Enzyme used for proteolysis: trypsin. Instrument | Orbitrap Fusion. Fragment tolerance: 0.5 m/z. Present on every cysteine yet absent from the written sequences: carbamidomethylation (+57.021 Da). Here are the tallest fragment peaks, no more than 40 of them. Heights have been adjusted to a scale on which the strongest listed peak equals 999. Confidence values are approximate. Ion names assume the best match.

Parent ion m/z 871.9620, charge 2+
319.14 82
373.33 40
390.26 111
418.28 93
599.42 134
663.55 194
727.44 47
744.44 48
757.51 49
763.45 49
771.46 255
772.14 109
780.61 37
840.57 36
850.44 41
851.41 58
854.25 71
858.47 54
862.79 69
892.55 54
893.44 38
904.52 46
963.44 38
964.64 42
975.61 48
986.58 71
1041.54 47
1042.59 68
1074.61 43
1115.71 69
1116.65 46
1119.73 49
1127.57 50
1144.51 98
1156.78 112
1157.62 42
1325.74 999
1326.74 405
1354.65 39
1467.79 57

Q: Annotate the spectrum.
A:
- 319.14: b3
- 390.26: a4
- 418.28: b4
- 599.42: y5
- 663.55: y11++
- 727.44: y6
- 757.51: b7
- 840.57: y7-H2O
- 858.47: y7
- 986.58: y8
- 1115.71: y9
- 1127.57: b10-NH3
- 1144.51: b10
- 1325.74: y11
- 1326.74: y11 iso1
- 1354.65: b12
- 1467.79: b13

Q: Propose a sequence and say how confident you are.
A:
  FGNVPIEQMQPLLEK 99%

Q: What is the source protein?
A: NADP-dependent oxidoreductase domain-containing protein (KP509_06G066700, A0A8T2UJ66), residues 245 to 259.

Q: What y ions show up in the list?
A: y5, y6, y7, y8, y9 and y11.

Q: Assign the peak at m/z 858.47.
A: m/z 858.47 is y7: the last 7 residues (MQPLLEK), charge 1+.

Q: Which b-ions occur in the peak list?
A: b3, b4, b7, b10, b12 and b13.